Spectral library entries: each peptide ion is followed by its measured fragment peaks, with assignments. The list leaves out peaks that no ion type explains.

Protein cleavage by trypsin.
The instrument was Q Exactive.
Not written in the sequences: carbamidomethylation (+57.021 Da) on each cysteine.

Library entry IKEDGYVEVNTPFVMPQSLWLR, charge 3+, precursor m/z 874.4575
102.06 (6) imm E,
104.05 (3) imm M,
120.08 (15) imm F,
136.08 (21) imm Y,
175.12 (11) y(1),
183.11 (3) internal SL-H2O,
201.12 (4) internal SL,
216.10 (4) internal NT,
217.13 (15) internal PF-CO,
226.12 (7) internal PQ,
229.12 (5) internal VE,
245.13 (18) internal PF,
288.20 (3) y(2),
313.15 (5) internal NTP,
344.20 (10) internal PFV,
474.28 (5) y(3),
674.40 (5) y(5),
802.46 (4) y(6),
805.41 (6) b(7),
899.51 (100) y(7),
934.45 (3) b(8),
1030.56 (30) y(8),
1033.52 (5) b(9),
1129.62 (10) y(9),
1276.68 (3) y(10),
1373.75 (12) y(11)
Est. probability: 0.99

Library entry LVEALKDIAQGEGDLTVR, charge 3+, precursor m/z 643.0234
101.07 (10) imm Q,
102.06 (20) imm E,
173.09 (22) internal EA-CO,
175.12 (31) y(1),
185.17 (100) a(2),
201.09 (26) internal EA,
201.12 (12) internal TV,
213.16 (30) b(2),
229.12 (14) internal VE,
242.19 (8) internal LK,
300.16 (10) internal VEA,
357.22 (10) internal LKD,
375.24 (10) y(3),
428.25 (11) internal ALKD,
488.32 (50) y(4),
514.26 (11) y(10)-H2O(2+),
660.37 (44) y(6),
769.44 (10) b(7),
789.42 (13) y(7),
846.43 (66) y(8),
957.46 (16) y(9)-NH3,
974.49 (23) y(9),
1045.53 (39) y(10),
1158.62 (18) y(11),
1273.64 (30) y(12),
1401.75 (8) y(13)
Est. probability: 0.99

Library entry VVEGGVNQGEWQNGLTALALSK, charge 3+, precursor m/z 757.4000
101.07 (28) imm Q,
102.06 (11) imm E,
129.10 (31) y(1)-H2O,
130.09 (13) y(1)-NH3,
147.11 (26) y(1),
159.09 (100) imm W,
171.15 (91) a(2),
185.13 (8) internal AL,
187.07 (8) internal EG,
199.14 (37) b(2),
201.12 (21) y(4)-NH3(2+),
215.14 (7) internal LT,
229.12 (11) internal VE,
234.15 (33) y(2),
243.11 (18) internal NQ,
300.13 (7) internal NQG,
347.23 (9) y(3),
357.21 (7) internal TALA,
418.27 (22) y(4),
429.17 (7) internal NQGE,
442.23 (7) b(5),
531.35 (10) y(5),
541.31 (7) b(6),
602.39 (10) y(6),
703.44 (35) y(7),
873.54 (10) y(9),
987.58 (30) y(10)
Est. probability: 0.99